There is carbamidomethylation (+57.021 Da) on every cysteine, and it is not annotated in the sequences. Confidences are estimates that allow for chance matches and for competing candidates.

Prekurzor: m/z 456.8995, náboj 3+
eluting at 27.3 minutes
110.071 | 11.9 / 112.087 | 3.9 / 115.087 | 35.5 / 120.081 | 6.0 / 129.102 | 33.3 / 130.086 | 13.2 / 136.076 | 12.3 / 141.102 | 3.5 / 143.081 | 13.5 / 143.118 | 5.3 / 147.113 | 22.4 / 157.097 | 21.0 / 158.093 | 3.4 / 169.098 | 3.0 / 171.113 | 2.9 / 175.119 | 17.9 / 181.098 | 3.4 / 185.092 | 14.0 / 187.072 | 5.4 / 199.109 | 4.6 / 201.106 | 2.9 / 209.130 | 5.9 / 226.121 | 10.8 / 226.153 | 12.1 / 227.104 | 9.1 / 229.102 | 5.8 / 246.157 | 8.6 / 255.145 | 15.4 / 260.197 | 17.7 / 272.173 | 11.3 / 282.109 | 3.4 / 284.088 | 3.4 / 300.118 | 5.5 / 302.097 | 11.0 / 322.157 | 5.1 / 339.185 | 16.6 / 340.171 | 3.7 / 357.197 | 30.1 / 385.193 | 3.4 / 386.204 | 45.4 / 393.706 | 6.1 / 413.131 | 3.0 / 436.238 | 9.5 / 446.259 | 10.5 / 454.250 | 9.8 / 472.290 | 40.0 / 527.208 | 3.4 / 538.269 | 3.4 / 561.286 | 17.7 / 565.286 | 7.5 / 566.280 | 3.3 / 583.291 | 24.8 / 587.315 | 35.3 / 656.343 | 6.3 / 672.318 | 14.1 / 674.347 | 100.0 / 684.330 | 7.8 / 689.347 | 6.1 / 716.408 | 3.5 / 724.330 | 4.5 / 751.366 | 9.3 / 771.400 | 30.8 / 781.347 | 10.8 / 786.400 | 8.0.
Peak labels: 147.113 y1, 260.197 y2, 446.259 y4, 561.286 y5, 689.347 y6, 786.400 y7, 393.706 y7^2, 226.153 b2, 357.197 b3, 454.250 b4, 583.291 b5, 129.102 y1-18, 130.086 y1-17, 672.318 y6-17, 385.193 y7-17^2, 209.130 b2-17, 339.185 b3-18, 340.171 b3-17, 436.238 b4-18, 565.286 b5-18, 284.088 internal DGE-18, 302.097 internal DGE, 527.208 internal PQDGE
Interpretation: KPMPEPQDGELK, 99%
Molecular formula: C59H97N15O20S
Matched intensity: 35%
Organism: Oryctolagus cuniculus
Neutral mass: 1367.677 Da
Residues whose order the peaks leave open: K1-P2, G9-E10

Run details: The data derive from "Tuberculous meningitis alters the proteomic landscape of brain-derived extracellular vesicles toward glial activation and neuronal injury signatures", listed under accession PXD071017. Organism(s): Oryctolagus cuniculus. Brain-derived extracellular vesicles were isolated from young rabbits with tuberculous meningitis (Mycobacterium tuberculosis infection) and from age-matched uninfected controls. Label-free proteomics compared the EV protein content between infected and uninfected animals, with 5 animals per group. Experimental condition: material: brain-derived extracellular vesicles. Cleavage enzyme: trypsin. Tandem mass spectra were obtained on Orbitrap Exploris 240.